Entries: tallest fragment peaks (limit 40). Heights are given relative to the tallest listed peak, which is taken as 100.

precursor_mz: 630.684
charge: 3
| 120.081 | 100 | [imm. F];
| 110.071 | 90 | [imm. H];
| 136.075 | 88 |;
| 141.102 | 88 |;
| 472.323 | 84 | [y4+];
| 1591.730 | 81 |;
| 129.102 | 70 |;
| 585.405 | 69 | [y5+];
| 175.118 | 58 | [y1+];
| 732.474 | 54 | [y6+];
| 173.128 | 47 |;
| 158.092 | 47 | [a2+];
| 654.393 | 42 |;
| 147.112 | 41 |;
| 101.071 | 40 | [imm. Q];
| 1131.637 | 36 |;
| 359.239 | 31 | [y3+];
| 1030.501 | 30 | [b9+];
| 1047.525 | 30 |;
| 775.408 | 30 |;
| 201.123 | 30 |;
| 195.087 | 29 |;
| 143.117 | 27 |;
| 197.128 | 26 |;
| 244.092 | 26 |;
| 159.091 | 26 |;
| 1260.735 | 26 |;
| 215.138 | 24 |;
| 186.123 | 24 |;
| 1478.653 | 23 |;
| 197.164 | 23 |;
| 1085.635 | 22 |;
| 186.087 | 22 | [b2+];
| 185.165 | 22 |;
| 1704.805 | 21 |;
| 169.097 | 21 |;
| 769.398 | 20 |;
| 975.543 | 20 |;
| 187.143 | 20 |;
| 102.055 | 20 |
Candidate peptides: {"NALHHTIQDQFLLLAR": 0.90}
Modifications: none; Elemental formula: C85H136N26O23; Calculated monoisotopic mass: 1889.0272 Da; Bond coverage: 7 of 15; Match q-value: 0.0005; Precursor neutral mass: 1889.030 Da; Stretches of unproven order: N1-A2, L3-D9, L14-A15

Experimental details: Peptides were generated by digestion with trypsin. Analysis was carried out on Q Exactive. Processing: isotope clusters collapsed and converted to charge 1; other peaks left as measured.